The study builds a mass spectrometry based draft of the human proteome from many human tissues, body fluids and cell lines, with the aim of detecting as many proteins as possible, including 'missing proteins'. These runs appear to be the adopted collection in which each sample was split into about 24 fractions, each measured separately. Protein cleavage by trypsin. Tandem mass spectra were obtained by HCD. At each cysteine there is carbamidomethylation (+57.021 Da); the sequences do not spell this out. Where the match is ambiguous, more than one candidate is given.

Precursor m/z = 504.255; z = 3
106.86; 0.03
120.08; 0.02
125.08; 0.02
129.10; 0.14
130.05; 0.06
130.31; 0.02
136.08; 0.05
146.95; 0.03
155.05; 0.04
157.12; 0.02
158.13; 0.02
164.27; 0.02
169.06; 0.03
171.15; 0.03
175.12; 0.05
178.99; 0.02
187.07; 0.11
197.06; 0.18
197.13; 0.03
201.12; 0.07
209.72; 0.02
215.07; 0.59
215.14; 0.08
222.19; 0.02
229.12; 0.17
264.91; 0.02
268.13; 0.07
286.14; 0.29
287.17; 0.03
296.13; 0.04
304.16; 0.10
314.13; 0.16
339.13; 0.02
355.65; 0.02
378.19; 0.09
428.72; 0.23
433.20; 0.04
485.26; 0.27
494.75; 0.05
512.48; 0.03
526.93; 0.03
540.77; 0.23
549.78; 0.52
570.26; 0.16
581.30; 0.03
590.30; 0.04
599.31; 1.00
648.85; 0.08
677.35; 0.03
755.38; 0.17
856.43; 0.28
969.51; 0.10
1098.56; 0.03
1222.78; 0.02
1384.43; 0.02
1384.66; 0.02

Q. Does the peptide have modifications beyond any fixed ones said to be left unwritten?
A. Affirmative: acetylation on the N-terminus.

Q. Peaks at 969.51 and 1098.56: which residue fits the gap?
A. With a residue mass of 129.04, glutamate (E) matches the gap of 129.05.

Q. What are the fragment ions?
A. 175.12 is y1 +R, 304.16 is y2 +E, 433.20 is y3 +E, 570.26 is y4 +H, 755.38 is y6 +GK, 378.19 is y6^2, 856.43 is y7 +T, 428.72 is y7^2, 969.51 is y8 +I, 485.26 is y8^2, 1098.56 is y9 +E, 549.78 is y9^2, 599.31 is y10^2 +V, 648.85 is y11^2 +V, 677.35 is y12^2 +G, 215.07 is b2 +[Acetyl]-DG, 314.13 is b3 +V, 540.77 is y9-H2O^2, 590.30 is y10-H2O^2, 197.06 is b2-H2O, 296.13 is b3-H2O, 130.05 is a1, 187.07 is a2, 286.14 is a3, 197.13 is internal IT-H2O, 201.12 is internal VE-CO, 215.14 is internal IT, 229.12 is internal VE, 287.17 is internal TGK

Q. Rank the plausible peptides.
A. [Acetyl]-DGVVEITGKHEER - near certain